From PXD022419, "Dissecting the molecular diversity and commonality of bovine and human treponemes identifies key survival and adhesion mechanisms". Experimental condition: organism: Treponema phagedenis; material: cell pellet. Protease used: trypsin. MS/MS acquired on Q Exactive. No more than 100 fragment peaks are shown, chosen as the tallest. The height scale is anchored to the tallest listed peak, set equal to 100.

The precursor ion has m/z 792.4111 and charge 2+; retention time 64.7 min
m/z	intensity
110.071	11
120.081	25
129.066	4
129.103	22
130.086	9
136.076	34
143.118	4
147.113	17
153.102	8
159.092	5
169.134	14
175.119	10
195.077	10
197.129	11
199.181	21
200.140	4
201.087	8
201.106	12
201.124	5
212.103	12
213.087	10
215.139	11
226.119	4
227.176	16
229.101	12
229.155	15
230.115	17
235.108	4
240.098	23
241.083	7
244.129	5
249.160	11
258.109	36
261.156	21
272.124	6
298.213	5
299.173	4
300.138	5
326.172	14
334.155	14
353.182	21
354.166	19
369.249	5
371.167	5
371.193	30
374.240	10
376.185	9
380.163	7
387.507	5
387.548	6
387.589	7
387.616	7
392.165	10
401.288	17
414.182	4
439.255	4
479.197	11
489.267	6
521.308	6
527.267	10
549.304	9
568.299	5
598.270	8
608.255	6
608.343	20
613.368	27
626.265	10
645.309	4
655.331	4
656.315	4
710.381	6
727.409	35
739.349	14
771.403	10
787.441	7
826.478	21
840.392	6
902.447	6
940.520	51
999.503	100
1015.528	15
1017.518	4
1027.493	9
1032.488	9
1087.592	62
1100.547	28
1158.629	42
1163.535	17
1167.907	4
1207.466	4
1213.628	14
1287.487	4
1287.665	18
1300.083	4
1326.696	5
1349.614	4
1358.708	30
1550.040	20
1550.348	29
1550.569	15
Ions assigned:
120.081	imm(F)
129.103	y1-H2O
130.086	y1-NH3
136.076	imm(Y)
147.113	y1
230.115	a2
240.098	b2-H2O
241.083	b2-NH3
244.129	y2-NH3
258.109	b2
261.156	y2
353.182	b3-H2O
354.166	b3-NH3
371.193	b3
374.240	y3
392.165	internal-PMY
479.197	internal-PMYS
521.308	y4
568.299	b5-NH3
608.343	y5
626.265	internal-PMYSF
739.349	internal-PMYSFI
771.403	y6
902.447	y7
999.503	y8
1100.547	y9
1213.628	y10
Top hit: QEILTPMYSFINK
P(correct): 0.99
Mods: none; Theoretical neutral mass: 1582.8065 Da; Precursor mass error: +0.7 ppm; Intensity explained: 38%; From protein: Uncharacterized protein (FUT82_07425, A0A0B7GVD1); Observed mass: 1582.808 Da; Order taken from the database: Q1-E2